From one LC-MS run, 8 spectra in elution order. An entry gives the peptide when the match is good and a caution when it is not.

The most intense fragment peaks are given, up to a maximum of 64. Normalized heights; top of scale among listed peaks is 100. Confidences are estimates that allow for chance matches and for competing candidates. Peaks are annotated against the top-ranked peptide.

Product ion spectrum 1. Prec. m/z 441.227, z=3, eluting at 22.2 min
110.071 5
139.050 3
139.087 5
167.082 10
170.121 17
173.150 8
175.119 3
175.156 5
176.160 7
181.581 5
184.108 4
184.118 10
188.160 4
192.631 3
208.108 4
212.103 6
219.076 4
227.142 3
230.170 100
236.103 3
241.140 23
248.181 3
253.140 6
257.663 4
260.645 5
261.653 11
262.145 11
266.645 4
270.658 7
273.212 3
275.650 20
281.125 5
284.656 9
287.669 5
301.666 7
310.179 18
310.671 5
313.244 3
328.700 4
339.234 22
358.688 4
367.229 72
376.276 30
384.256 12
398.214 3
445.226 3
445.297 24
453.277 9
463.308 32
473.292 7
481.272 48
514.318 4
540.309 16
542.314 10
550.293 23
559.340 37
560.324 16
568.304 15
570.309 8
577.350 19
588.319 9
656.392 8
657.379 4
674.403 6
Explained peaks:
- cleaved tag, 230.170
- b1, 367.229
- b2, 481.272
- y3-H2O, 559.340
- y2, 463.308
- y1, 376.276
- y2-H2O, 445.297
- b3-H3PO4, 550.293
- b2^2+, 241.140
- a1, 339.234
- b3-H3PO4^2+, 275.650
- y3, 577.350
- y3-NH3, 560.324
- b1^2+, 184.118
- a2, 453.277
- y4-H2O, 656.392
- int. PN, 212.103
- y4, 674.403
- H immonium, 110.071
- y4-NH3, 657.379
- y4-H2O^2+, 328.700
- int. PN-CO, 184.108
Candidates, best first:
* (+229.16)-HNS(+79.97)PNSK(+229.16) - 98%

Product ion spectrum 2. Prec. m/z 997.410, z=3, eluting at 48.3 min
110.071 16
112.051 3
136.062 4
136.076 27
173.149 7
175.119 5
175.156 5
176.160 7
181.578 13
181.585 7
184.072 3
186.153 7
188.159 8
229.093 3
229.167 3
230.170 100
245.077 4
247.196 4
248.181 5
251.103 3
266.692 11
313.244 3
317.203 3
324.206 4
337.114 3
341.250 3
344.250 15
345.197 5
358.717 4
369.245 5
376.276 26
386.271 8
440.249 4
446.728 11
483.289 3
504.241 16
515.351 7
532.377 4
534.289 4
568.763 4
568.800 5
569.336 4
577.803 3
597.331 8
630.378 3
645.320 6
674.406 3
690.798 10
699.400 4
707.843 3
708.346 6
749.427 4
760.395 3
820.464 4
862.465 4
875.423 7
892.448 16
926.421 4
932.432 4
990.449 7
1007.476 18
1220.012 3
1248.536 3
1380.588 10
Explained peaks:
- cleaved tag, 230.170
- Y immonium, 136.076
- y1, 376.276
- b7, 1007.476
- b7^2+, 504.241
- b6, 892.448
- y2^2+, 266.692
- b6^2+, 446.728
- b10, 1380.588
- b10^2+, 690.798
- b4-NH3, 597.331
- b1, 386.271
- b6-NH3, 875.423
- b7-NH3, 990.449
- y2-NH3, 515.351
- y4-H3PO4^2+, 358.717
- y7-H3PO4^2+, 534.289
- y2, 532.377
- y3^2+, 324.206
- int. DE, 245.077
- y5-H3PO4^2+, 440.249
- b8^2+, 568.763
- y3-NH3, 630.378
- y8-H3PO4^2+, 577.803
- int. GGN, 229.093
- b5-NH3, 760.395
- b9-NH3, 1248.536
- b3-NH3, 483.289
Candidates, best first:
* (+229.16)-RGGNYDDEEDY(+79.97)DSSTYS(+79.97)DRK(+229.16) - 70%
* (+229.16)-RGGNYDDEEDYDS(+79.97)STYS(+79.97)DRK(+229.16) - 10%
* (+229.16)-RGGNYDDEEDY(+79.97)DSS(+79.97)TYSDRK(+229.16) - 5%
* (+229.16)-RGGNYDDEEDY(+79.97)DSST(+79.97)YSDRK(+229.16) - 5%

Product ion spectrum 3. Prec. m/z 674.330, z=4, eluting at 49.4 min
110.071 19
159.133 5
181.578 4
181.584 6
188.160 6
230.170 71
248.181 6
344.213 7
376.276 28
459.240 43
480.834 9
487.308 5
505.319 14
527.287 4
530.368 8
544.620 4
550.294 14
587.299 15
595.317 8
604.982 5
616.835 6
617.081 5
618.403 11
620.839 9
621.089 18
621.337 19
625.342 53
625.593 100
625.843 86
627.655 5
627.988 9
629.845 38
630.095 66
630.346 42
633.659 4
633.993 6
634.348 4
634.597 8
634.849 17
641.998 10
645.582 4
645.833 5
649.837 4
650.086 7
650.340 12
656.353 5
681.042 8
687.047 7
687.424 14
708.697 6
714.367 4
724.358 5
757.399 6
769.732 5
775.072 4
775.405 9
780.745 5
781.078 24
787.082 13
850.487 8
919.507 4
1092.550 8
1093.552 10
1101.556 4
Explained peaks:
- cleaved tag, 230.170
- b2, 459.240
- y1, 376.276
- H immonium, 110.071
- b3, 587.299
- y2, 505.319
- y4-H3PO4, 687.424
- precursor-H3PO4^4+ iso2, 650.340
- y3, 618.403
- y5-H3PO4, 850.487
- b1, 344.213
- precursor-H3PO4^4+ iso1, 650.086
- b4, 724.358
- y2-H2O, 487.308
- b9^3+, 527.287
- precursor-H3PO4^4+, 649.837
Candidates, best first:
* (+229.16)-NDQHNNRK(+229.16)NS(+79.97)YS(+79.97)LEK(+229.16) - 95%

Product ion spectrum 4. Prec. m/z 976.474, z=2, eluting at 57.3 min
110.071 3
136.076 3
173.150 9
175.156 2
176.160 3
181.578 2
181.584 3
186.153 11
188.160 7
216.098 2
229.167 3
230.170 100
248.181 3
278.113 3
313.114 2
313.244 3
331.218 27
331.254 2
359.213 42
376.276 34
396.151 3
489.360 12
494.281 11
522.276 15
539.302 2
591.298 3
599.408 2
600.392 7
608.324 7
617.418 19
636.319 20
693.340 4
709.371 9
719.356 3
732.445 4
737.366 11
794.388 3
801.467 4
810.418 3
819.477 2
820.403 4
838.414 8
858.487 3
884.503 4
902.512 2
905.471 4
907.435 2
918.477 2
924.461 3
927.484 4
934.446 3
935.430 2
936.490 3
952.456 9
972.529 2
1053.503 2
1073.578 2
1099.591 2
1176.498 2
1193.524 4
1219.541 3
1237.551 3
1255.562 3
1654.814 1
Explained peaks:
- cleaved tag, 230.170
- b1, 359.213
- y1, 376.276
- a1, 331.218
- b3, 636.319
- y3, 617.418
- b2, 522.276
- y2, 489.360
- a2, 494.281
- b4, 737.366
- b6, 952.456
- a4, 709.371
- b5, 838.414
- a3, 608.324
- y3-NH3, 600.392
- y5-H3PO4, 801.467
- y4, 732.445
- b5-H2O, 820.403
- precursor-H3PO4^2+, 927.484
- Y immonium, 136.076
- b4-H2O, 719.356
- a5, 810.418
- b9-H3PO4, 1237.551
- a6, 924.461
- int. YN, 278.113
- b6-H2O, 934.446
- y3-H2O, 599.408
- int. NT, 216.098
- y6-H3PO4, 902.512
- b6-NH3, 935.430
- b7, 1053.503
Candidates, best first:
* (+229.16)-EYNTTNTS(+79.97)DQLK(+229.16) - 85%
* (+229.16)-EYNTTNT(+79.97)SDQLK(+229.16) - 15%

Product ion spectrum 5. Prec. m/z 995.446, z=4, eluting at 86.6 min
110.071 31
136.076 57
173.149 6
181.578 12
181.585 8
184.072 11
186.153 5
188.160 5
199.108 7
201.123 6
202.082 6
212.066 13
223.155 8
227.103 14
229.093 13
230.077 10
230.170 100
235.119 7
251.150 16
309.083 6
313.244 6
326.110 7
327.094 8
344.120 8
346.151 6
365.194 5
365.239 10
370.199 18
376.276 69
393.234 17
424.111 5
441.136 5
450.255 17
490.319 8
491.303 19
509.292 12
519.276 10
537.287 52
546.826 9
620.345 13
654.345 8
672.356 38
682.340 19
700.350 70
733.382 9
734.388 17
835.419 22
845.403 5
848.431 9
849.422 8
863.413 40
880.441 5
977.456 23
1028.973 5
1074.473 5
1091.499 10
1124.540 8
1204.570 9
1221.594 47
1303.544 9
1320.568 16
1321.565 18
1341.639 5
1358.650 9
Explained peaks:
- cleaved tag, 230.170
- b4, 700.350
- y1, 376.276
- Y immonium, 136.076
- b3, 537.287
- y8, 1221.594
- b5, 863.413
- a4, 672.356
- H immonium, 110.071
- b6, 977.456
- a5, 835.419
- y2, 491.303
- b4-H2O, 682.340
- b9 iso1, 1321.565
- b1, 393.234
- b2, 450.255
- y4, 734.388
- int. IH, 251.150
- b9, 1320.568
- int. PE, 227.103
- y3, 620.345
- int. NN, 229.093
- a3, 509.292
- int. NS-H2O, 184.072
- b3-H2O, 519.276
- int. ND, 230.077
- a1, 365.239
- b7, 1091.499
- y5, 848.431
- y8-NH3, 1204.570
- y9, 1358.650
- b9-NH3, 1303.544
- int. IH-CO, 223.155
- int. NND, 344.120
- y7, 1124.540
- int. PE-CO, 199.108
- int. HP, 235.119
- int. NS, 202.082
- b5-H2O, 845.403
- b7-NH3, 1074.473
- int. NIH, 365.194
- y9-NH3, 1341.639
Candidates, best first:
* (+229.16)-YGSYYNNNDIS(+79.97)NSNNNNIHLHPEFNNEDK(+229.16) - 60%
* (+229.16)-YGSYYNNNDISNS(+79.97)NNNNIHLHPEFNNEDK(+229.16) - 40%

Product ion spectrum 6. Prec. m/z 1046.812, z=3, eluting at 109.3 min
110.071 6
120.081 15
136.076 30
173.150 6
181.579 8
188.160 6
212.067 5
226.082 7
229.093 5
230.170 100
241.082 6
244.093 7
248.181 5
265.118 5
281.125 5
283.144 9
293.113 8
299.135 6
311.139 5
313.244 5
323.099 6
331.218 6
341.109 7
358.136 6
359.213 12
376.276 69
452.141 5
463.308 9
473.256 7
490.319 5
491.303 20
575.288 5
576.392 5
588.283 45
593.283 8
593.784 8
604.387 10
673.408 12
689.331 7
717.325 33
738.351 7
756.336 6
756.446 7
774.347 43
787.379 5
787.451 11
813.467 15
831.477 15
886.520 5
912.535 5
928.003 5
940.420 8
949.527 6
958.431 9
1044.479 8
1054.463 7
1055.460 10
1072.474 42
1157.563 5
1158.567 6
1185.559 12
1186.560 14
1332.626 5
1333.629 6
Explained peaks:
- cleaved tag, 230.170
- y1, 376.276
- b3, 588.283
- b5, 774.347
- b8, 1072.474
- b4, 717.325
- Y immonium, 136.076
- y2, 491.303
- F immonium, 120.081
- y6-H3PO4, 831.477
- b9 iso1, 1186.560
- b1, 359.213
- y4-H3PO4, 673.408
- b9, 1185.559
- y3, 604.387
- b8-H2O iso1, 1055.460
- int. FY-CO, 283.144
- b7, 958.431
- b7-H2O, 940.420
- int. YE, 293.113
- a8, 1044.479
- b2, 473.256
- b8-H2O, 1054.463
- int. EN, 244.093
- int. EN-H2O, 226.082
- a4, 689.331
- int. PSN, 299.135
- b10 iso1, 1333.629
- a1, 331.218
- int. ENN, 358.136
- y8 iso1, 1158.567
- b5-H2O, 756.336
- int. YE-CO, 265.118
- b10, 1332.626
- int. NN, 229.093
- y8, 1157.563
- int. PSN-H2O, 281.125
- int. FY, 311.139
Candidates, best first:
* (+229.16)-ENDEGPSNIFYEENNEVGTS(+79.97)LDK(+229.16) - 85%
* (+229.16)-ENDEGPSNIFYEENNEVGT(+79.97)SLDK(+229.16) - 10%

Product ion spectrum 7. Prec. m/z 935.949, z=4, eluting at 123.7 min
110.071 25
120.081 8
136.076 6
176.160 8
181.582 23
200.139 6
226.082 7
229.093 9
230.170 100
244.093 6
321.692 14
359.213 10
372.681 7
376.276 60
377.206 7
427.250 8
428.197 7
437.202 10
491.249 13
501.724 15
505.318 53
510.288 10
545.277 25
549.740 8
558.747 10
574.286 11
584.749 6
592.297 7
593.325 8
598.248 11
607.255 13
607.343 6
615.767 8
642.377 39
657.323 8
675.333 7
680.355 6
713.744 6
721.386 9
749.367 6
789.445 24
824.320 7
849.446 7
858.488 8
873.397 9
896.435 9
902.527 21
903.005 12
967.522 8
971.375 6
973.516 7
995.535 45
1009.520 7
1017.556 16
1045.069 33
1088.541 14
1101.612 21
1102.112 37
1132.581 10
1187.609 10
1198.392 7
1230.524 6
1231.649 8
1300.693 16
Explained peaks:
- cleaved tag, 230.170
- y1, 376.276
- y2, 505.318
- y13^2+, 995.535
- y3, 642.377
- y15^2+ iso1, 1102.112
- y14^2+, 1045.069
- H immonium, 110.071
- y4, 789.445
- y15^2+, 1101.612
- y5, 902.527
- y6, 1017.556
- y3^2+, 321.692
- b2, 491.249
- b3-H2O, 574.286
- y7, 1132.581
- int. NN, 229.093
- y8, 1231.649
- F immonium, 120.081
- b2-CH4SO, 427.250
- b7, 1198.392
- int. EN-H2O, 226.082
- b1, 377.206
- b4-H3PO4, 675.333
- b3, 592.297
- b6-H3PO4, 971.375
- int. EN, 244.093
Candidates, best first:
* (+229.16)-M(+15.99)NTT(+79.97)S(+79.97)EENNILVGENTK(+229.16)VDDIFHEK(+229.16) - 85%
* (+229.16)-M(+15.99)NT(+79.97)TS(+79.97)EENNILVGENTK(+229.16)VDDIFHEK(+229.16) - 10%

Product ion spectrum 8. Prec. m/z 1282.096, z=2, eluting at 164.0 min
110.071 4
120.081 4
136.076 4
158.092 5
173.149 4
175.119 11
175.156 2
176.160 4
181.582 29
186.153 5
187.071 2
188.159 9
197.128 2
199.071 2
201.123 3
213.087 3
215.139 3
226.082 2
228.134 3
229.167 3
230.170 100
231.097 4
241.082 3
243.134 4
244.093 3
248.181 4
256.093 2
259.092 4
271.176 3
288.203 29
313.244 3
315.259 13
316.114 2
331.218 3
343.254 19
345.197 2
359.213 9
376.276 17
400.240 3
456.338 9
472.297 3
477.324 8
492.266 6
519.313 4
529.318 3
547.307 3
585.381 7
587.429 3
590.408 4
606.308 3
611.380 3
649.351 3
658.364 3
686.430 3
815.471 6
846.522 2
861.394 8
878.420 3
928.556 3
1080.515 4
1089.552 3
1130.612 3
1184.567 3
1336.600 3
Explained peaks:
- cleaved tag, 230.170
- y2, 288.203
- b1, 343.254
- a1, 315.259
- y1, 175.119
- b2, 456.338
- b3, 585.381
- b5, 815.471
- y1-NH3, 158.092
- F immonium, 120.081
- y9, 1080.515
- b8, 1130.612
- b4, 686.430
- b6, 928.556
- y2-NH3, 271.176
Candidates, best first:
* (+229.16)-IIETELSDAS(+79.97)DFENMVGDLR - 85%
* (+229.16)-IIETELS(+79.97)DASDFENMVGDLR - 10%

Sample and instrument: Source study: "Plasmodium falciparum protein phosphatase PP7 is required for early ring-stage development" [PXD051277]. The sample derives from Plasmodium falciparum 3D7. Sample details: strain: 3D7 DiCre PP7-HA:loxP; material: schizonts (saponin-lysed parasite pellet); medium: RPMI 1640 with Albumax II in human erythrocytes; extract: SMOAC phosphopeptide enrichment, basic reversed-phase fractionation; tmt channels: vehicle (DMSO) vs rapamycin-induced PP7 disruption, 5 each; fraction: fraction 4. The peptides result from digestion with trypsin. Acquired on Orbitrap Eclipse with HCD.